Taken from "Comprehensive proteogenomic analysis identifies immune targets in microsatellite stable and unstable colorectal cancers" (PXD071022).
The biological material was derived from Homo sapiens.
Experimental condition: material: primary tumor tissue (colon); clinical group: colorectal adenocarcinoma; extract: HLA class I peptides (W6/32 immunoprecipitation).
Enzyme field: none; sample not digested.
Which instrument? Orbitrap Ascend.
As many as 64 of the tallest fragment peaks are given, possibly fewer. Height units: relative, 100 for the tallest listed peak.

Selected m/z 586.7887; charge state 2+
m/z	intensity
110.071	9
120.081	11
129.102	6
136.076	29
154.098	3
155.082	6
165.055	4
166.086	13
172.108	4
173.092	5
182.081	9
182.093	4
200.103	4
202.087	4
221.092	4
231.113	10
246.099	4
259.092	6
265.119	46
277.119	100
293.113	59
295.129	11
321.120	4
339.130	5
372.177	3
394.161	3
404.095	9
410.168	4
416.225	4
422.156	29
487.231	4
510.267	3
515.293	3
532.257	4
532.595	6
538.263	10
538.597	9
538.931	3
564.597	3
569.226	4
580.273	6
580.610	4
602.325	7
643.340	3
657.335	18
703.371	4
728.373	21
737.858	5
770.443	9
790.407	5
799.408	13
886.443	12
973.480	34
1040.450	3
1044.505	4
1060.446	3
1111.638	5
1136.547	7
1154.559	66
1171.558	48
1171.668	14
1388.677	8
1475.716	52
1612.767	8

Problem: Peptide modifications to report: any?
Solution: The answer is no.

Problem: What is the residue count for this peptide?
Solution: Length: 11 residues.

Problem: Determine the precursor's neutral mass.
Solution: 1171.563 Da [(m/z − 1.00728) × 2].

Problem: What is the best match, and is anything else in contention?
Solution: QASSAAFRYTA (near certain, 99%)

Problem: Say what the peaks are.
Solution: 510.27 = y4 | 657.34 = y5 | 728.37 = y6 | 799.41 = y7 | 886.44 = y8 | 973.48 = y9 | 1044.51 = y10 | 200.10 = b2 | 173.09 = y2-H2O | 182.09 = b2-H2O | 172.11 = a2 | 120.08 = imm. F | 136.08 = imm. Y

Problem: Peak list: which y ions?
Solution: y4, y5, y6, y7, y8, y9 and y10.

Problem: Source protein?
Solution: Protein FAM168A (FAM168A, Q92567), residues 95 to 105.